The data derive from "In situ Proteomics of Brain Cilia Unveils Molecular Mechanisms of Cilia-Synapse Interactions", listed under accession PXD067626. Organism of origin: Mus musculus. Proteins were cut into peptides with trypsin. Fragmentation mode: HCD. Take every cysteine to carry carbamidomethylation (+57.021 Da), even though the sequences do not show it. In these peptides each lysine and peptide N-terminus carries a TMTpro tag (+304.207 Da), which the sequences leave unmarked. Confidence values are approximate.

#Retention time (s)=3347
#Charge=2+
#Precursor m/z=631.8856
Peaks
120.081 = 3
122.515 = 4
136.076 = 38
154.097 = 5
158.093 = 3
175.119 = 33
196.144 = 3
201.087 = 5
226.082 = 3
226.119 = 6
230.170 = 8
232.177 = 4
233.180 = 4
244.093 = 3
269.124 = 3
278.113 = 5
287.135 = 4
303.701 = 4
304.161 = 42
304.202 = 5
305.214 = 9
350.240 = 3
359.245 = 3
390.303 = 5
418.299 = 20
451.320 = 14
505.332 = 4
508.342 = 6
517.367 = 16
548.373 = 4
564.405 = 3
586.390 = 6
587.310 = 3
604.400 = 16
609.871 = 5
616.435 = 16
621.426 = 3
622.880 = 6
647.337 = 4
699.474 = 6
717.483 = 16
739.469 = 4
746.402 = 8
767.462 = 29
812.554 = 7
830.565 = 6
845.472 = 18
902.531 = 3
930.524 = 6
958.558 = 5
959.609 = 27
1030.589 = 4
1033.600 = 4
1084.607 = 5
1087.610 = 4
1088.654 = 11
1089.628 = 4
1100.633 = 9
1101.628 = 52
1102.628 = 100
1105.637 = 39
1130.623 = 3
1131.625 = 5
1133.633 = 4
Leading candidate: LVVTIEER
How sure: confident, 99%
Alternative assignments: none in contention
Mods: only the fixed ones
Formula: C50[13C]7H100N12[15N]2O17
Matched intensity: 36%
Bond coverage: 7 of 7
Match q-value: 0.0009
Measured neutral mass: 1261.757 Da
Residues the ladder does not order: none
Identified fragments:
y1	175.119
y2	304.161
y5	647.337
y6	746.402
y7	845.472
b1	418.299
b2	517.367
b3	616.435
b4	717.483
b5	830.565
b6	959.609
b7	1088.654
y1-NH3	158.093
y2-NH3	287.135
b4-H2O	699.474
b5-H2O	812.554
a1	390.303
p-H2O^2	622.880
cleaved tag	305.214